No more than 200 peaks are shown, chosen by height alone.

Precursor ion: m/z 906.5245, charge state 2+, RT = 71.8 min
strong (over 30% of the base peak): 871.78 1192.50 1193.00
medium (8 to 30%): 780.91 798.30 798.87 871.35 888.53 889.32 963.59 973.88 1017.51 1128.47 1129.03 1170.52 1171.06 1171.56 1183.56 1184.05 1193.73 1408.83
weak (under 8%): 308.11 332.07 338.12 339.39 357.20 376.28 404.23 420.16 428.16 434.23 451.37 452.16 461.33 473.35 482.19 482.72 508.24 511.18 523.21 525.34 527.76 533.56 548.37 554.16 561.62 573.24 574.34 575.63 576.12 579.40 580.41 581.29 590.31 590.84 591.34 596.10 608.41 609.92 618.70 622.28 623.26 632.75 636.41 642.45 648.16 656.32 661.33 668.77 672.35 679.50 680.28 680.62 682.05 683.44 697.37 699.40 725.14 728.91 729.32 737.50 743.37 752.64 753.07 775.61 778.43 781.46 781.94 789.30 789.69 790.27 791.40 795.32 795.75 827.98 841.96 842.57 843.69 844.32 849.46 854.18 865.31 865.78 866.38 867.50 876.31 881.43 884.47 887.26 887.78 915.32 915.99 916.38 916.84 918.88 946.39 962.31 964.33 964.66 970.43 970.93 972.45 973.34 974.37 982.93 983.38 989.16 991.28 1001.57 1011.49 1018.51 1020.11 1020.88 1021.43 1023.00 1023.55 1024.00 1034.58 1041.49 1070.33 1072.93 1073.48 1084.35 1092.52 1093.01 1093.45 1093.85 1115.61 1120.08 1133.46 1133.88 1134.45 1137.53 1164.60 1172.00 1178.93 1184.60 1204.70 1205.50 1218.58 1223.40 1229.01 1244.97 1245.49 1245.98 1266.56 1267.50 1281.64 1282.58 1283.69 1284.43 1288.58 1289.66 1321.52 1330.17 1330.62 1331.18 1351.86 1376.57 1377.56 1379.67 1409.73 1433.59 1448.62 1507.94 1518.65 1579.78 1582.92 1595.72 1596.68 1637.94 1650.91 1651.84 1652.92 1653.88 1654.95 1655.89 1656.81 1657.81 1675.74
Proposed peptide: [+304.2071]-VGFAVAHEPVAAALR (90%)
Theoretical neutral mass: 1811.0378 Da
Precursor mass error: -1.9 ppm
Intensity explained: 7%
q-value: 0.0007
From protein: Aromatic amino acid aminotransferase (pat, A0A291QBL9)
Location: 232-246
Species: Streptomyces formicae
Order not fixed by the main ion series: G2-F3, A4-V5, H7-R15
Explained peaks:
1017.51	y10-NH3+
963.59	y9+
1408.83	y14+
1034.58	y10+
1204.70	y12+
849.46	b6+
778.43	b5+
590.31	b3-H2O+
1018.51	y10-NH3+ M+1
1409.73	y14+ M+1
404.23	b1+
1205.50	y12+ M+1

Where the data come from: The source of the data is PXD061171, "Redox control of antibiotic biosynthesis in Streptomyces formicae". This sample is of Streptomyces formicae origin. Experimental condition: material: whole-cell biomass; medium: SFM agar; time: 5 days growth. Cleaved with trypsin. The instrument was Orbitrap Eclipse, and the fragmentation method was CID. Fragment m/z values are accurate only to about 0.5.